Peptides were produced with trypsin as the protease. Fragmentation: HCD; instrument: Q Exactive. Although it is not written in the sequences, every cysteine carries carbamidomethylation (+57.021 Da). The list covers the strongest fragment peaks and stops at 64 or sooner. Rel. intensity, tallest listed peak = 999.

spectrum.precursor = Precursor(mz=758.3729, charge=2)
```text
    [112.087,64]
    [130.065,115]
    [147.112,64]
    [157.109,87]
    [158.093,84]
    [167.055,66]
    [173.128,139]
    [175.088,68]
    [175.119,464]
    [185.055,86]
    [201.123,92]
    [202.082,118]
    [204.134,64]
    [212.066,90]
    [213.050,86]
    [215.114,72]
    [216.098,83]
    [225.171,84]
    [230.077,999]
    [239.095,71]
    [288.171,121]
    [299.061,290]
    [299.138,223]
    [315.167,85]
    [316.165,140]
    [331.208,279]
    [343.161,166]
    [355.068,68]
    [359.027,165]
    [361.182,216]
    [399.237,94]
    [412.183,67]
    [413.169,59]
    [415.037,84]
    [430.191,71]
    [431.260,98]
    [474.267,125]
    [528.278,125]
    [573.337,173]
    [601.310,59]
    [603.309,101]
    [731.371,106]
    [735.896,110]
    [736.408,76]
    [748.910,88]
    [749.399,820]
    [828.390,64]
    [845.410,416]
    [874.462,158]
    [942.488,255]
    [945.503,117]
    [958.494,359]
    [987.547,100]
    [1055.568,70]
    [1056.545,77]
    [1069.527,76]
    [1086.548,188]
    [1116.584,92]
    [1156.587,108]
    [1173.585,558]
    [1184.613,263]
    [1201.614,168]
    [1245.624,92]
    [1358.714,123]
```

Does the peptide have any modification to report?
The answer is no.

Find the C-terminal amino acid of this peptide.
Arginine, written R.

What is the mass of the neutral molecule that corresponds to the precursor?
Take the m/z, subtract 1.00728, multiply what remains by 2, and you get 1514.731 Da.

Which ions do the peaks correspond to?
175.119 (y1), 361.182 (y3), 474.267 (y4), 603.309 (y5), 731.371 (y6), 845.410 (y7), 958.494 (y8), 1086.548 (y9), 1173.585 (y10), 230.077 (b2), 343.161 (b3), 430.191 (b4), 157.109 (y1-H2O), 158.093 (y1-NH3), 828.390 (y7-NH3), 1069.527 (y9-NH3), 212.066 (b2-H2O), 213.050 (b2-NH3), 412.183 (b4-H2O), 413.169 (b4-NH3), 202.082 (a2), 315.167 (a3), 173.128 (int(IS-CO)), 201.123 (int(IS)), 216.098 (int(SQ)), 112.087 (imm R-NH3)

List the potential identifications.
DNISQLNQEIADR, almost certain, 99%